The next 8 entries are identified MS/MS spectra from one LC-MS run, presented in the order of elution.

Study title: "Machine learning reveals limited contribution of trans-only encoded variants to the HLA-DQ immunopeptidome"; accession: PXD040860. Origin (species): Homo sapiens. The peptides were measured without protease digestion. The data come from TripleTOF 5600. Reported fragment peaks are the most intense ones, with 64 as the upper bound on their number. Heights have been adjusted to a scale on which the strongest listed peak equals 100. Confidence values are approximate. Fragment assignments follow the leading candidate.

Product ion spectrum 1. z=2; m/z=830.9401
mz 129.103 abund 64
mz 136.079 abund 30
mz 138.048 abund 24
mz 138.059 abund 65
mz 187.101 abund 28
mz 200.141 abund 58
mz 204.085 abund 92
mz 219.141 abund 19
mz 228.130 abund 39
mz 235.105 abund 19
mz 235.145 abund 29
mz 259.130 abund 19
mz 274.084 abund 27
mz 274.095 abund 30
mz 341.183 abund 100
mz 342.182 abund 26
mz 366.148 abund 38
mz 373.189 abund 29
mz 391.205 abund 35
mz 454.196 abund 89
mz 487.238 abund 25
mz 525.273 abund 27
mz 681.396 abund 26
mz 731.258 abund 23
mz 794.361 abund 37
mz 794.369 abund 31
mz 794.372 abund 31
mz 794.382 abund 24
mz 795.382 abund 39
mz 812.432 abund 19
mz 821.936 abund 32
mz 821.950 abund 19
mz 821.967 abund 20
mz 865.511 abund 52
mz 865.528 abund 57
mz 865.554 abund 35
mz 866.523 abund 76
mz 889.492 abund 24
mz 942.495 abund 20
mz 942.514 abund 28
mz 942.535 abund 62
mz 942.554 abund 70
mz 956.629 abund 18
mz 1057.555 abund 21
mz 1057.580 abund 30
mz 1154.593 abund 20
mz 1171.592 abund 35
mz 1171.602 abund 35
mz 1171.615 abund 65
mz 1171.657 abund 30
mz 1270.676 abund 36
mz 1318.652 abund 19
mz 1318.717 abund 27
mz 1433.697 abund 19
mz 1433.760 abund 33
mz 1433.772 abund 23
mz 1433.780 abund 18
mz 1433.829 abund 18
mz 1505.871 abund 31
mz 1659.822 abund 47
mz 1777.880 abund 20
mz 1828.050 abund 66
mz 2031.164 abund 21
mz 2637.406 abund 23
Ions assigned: y9 = 942.535, a2 = 200.141, b2 = 228.130, y12 = 1270.676, y11 = 1171.602, b3 = 391.205, y13 = 1433.760, precursor-H2O(2+) = 821.936, b3-H2O = 373.189, y10 = 1057.555, y11-NH3 = 1154.593, y8-NH3 = 812.432
Call: QVYVNDLPVNSGVTR (prob. 90%)

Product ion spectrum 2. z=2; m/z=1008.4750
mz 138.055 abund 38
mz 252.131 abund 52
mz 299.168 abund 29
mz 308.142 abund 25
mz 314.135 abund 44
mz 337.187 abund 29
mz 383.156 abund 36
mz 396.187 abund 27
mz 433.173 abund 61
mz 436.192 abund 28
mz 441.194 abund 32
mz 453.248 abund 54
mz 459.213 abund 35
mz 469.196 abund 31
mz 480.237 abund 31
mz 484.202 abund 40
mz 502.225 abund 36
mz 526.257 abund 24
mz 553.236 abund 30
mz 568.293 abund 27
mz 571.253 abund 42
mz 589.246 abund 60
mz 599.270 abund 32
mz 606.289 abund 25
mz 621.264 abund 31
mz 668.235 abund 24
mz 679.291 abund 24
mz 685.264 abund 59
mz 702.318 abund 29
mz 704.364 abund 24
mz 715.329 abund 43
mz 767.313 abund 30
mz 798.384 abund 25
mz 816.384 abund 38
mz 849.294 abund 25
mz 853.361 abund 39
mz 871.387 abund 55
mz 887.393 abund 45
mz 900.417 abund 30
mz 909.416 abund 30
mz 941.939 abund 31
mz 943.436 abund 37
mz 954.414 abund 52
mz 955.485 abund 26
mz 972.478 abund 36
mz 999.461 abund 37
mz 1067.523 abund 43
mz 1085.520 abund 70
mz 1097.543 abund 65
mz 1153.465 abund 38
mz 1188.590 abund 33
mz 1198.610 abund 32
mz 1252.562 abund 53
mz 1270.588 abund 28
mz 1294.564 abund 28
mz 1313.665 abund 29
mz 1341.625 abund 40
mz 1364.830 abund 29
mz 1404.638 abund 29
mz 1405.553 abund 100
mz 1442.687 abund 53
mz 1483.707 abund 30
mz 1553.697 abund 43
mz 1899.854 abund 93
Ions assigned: b10 = 1085.520, b5 = 589.246, b8 = 871.387, b14 = 1442.687, b12-H2O = 1252.562, b9-H2O = 954.414, y3-H2O = 314.135, b15-H2O = 1553.697, b13 = 1341.625, b4-H2O = 484.202, b8-H2O = 853.361, precursor-H2O(2+) = 999.461, internal TELD = 459.213, y12-H2O = 1198.610, b18-H2O(2+) = 941.939, b17(2+) = 900.417, y13 = 1313.665, b12 = 1270.588
Call: EDKESNPATINAATELDTP (prob. 90%)

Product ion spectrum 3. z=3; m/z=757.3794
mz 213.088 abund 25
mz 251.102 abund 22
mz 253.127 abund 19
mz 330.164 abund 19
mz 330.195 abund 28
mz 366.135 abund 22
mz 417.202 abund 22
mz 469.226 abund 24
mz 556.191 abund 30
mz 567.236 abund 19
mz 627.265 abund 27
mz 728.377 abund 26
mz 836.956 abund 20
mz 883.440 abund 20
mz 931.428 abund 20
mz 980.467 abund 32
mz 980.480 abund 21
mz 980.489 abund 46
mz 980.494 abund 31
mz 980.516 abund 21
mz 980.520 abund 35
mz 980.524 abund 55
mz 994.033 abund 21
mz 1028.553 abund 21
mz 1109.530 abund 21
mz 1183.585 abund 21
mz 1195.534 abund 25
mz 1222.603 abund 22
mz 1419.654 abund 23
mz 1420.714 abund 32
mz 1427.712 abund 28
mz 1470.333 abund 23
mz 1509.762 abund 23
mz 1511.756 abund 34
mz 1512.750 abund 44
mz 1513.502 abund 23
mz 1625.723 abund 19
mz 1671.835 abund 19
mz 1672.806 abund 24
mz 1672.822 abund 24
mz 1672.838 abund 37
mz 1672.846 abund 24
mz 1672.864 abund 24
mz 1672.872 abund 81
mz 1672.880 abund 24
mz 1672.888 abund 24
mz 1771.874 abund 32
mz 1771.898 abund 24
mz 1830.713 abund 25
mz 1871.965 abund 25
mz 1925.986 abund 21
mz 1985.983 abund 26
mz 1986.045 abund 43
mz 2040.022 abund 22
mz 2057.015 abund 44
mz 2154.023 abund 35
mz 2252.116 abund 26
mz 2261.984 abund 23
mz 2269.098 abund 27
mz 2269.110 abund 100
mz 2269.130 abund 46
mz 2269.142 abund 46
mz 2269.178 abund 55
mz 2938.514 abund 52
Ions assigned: y14 = 1672.838, y8 = 980.494, y5 = 627.265, b2 = 213.088, y15 = 1771.898, y13 = 1509.762, y18-H2O = 2040.022, y10 = 1222.603, b9-H2O = 931.428, y7 = 883.440, y2 = 253.127
Call: DPANTVYSTVEIPKKMENPH (prob. 90%)

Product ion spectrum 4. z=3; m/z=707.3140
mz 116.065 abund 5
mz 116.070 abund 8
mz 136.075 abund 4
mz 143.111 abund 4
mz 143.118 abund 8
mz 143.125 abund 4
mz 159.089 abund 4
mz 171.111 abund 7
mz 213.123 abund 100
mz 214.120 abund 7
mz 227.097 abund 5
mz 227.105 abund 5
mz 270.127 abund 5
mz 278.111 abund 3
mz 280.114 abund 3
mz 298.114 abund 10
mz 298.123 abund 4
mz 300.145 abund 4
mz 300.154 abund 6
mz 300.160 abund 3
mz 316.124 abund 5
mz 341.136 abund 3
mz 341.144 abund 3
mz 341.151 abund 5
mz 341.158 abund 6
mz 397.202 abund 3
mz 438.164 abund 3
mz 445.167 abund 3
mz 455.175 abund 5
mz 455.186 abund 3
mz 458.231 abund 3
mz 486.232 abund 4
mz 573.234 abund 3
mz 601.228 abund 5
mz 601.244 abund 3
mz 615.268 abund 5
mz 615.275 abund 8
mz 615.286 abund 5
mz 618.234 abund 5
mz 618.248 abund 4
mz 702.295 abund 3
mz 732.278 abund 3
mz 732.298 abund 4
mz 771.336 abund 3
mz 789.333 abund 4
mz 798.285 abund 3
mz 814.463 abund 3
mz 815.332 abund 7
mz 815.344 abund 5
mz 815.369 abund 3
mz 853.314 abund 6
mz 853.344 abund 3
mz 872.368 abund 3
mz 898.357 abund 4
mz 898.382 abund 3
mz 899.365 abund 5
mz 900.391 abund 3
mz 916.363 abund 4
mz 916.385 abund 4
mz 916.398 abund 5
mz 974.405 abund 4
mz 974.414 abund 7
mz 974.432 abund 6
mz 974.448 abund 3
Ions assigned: y2 = 213.123, y1 = 116.070, b5 = 615.275, a2 = 143.118, b9 = 974.414, b2 = 171.111, b3 = 300.154, b4 = 486.232, internal PENNY = 618.248, Y immonium = 136.075, b7 = 789.333, W immonium = 159.089, internal PENN = 455.186, internal NY = 278.111, internal PEN = 341.144, y4-H2O = 397.202, b7-H2O = 771.336, internal EWE = 445.167
Call: AVEWESSGQPENNYNTTPP (prob. 90%)

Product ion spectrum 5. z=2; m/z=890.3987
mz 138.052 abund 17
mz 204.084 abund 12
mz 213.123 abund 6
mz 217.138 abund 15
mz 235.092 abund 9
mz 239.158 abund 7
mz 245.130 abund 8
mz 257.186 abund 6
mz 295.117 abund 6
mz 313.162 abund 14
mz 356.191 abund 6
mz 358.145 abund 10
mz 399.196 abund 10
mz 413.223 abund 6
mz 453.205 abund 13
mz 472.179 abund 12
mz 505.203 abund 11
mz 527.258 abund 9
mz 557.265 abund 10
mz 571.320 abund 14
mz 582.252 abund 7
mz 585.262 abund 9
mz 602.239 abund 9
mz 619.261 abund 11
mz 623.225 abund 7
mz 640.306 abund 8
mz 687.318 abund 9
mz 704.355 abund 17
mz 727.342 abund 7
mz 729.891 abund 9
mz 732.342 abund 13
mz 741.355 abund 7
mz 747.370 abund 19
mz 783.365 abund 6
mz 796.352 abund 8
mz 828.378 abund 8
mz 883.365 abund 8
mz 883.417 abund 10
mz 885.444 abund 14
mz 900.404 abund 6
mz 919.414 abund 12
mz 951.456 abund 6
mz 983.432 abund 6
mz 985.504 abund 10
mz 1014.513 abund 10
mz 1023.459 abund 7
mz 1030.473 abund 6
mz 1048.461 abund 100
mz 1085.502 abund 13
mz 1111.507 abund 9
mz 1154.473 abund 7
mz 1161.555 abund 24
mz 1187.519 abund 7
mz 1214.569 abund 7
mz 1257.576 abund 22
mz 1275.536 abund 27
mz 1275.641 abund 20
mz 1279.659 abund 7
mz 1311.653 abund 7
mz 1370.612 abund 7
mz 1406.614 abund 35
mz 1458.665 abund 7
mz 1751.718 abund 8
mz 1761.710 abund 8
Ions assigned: y10 = 1048.461, y13 = 1406.614, y11 = 1161.555, y12-H2O = 1257.576, a2 = 217.138, b6 = 732.342, b4 = 505.203, b5 = 619.261, b8 = 985.504, internal PEM = 358.145, internal PRTGD = 527.258, y2 = 235.092, b5-NH3 = 602.239, b2 = 245.130, b13 = 1458.665
Call: FPEMNIPRTGDAESSE (prob. 99%)

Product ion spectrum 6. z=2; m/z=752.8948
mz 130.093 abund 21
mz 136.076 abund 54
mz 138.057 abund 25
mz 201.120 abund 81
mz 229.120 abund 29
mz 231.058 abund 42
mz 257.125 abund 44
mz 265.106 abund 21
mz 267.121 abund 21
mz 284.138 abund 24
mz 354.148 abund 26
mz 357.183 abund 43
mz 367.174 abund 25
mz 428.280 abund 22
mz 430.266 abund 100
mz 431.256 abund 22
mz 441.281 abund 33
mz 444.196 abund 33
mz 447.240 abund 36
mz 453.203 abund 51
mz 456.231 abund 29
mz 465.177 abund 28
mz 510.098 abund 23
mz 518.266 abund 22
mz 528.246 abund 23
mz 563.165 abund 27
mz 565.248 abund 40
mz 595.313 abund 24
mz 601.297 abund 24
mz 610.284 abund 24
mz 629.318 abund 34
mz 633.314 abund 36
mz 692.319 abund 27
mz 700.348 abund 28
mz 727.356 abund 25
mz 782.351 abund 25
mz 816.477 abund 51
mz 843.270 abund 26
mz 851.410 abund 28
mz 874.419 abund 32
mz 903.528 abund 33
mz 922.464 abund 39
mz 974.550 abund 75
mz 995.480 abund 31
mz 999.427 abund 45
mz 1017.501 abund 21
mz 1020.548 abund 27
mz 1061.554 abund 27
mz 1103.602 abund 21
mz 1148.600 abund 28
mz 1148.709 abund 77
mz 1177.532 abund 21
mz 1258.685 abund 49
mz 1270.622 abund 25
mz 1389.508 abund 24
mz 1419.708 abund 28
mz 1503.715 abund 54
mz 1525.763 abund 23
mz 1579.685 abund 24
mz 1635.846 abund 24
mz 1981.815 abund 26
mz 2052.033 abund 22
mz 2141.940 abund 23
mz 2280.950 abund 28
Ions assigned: y4 = 430.266, a2 = 201.120, y10 = 974.550, y8 = 816.477, y13-H2O = 1258.685, b3 = 357.183, y9 = 903.528, b2 = 229.120, y12 = 1148.600
Call: DLQSSASSVSLPSVK (prob. 90%)

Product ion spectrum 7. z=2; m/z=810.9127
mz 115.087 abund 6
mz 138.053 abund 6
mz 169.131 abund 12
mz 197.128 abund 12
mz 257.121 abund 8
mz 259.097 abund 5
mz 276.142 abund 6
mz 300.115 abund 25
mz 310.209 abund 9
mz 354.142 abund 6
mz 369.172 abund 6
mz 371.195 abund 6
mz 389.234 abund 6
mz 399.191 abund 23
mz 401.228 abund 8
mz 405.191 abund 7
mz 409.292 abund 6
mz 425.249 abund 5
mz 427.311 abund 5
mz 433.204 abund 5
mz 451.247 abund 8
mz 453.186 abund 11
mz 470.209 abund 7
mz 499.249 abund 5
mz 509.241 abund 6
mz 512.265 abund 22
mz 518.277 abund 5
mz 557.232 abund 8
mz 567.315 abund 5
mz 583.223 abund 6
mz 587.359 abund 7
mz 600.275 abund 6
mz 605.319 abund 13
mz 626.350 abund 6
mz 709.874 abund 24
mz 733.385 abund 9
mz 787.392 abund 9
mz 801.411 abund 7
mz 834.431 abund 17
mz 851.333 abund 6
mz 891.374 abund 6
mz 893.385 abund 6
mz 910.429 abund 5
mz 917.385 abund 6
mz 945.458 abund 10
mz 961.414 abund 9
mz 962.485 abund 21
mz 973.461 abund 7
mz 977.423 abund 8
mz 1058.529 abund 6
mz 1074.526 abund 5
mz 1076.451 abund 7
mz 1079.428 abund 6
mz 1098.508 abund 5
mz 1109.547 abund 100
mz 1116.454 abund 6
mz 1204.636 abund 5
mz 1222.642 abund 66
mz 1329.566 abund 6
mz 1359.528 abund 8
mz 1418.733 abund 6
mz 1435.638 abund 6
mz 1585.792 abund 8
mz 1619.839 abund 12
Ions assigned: y9 = 1109.547, y10 = 1222.642, b3 = 300.115, y12(2+) = 709.874, b4 = 399.191, b5 = 512.265, y8 = 962.485, y7 = 834.431, y5 = 605.319, internal PV-CO = 169.131, internal PV = 197.128, y8-NH3 = 945.458, b7 = 787.392, y6 = 733.385, internal PVI = 310.209, y3 = 389.234, y12 = 1418.733, y4 = 518.277, y10-H2O = 1204.636
Call: SDPVIFQTQSEELK (prob. 99%)

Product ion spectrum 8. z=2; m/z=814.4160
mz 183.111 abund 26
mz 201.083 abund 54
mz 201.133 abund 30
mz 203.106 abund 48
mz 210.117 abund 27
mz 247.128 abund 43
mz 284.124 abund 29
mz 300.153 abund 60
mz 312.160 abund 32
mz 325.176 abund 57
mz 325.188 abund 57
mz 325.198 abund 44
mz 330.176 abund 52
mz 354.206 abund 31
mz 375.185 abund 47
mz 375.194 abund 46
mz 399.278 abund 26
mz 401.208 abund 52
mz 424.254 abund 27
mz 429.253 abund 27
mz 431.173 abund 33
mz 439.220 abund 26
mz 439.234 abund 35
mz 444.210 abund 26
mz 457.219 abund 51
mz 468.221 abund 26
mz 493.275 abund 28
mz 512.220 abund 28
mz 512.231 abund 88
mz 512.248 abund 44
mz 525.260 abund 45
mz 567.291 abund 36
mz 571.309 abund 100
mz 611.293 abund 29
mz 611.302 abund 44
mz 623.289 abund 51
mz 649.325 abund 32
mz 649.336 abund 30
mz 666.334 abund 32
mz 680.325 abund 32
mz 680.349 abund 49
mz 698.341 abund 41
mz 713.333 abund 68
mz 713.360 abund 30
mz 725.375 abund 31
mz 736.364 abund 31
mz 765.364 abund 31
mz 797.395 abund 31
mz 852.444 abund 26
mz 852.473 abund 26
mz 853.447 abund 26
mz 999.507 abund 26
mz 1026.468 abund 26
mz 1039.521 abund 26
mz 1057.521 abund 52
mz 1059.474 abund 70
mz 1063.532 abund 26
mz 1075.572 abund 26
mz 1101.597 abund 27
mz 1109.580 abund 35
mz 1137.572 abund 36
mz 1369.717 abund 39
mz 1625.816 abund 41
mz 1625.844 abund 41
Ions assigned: y5 = 571.309, b5-H2O = 512.231, b3 = 300.153, internal PVQ = 325.188, b2 = 201.083, b11 = 1057.521, b4 = 401.208, y3 = 375.185, b6-H2O = 611.302, y2 = 247.128, b7-H2O = 698.341, b8-H2O = 797.395, internal PVQV = 424.254, b11-H2O = 1039.521, y10 = 999.507
Call: AEVTEVSVGANPVQVE (prob. 90%)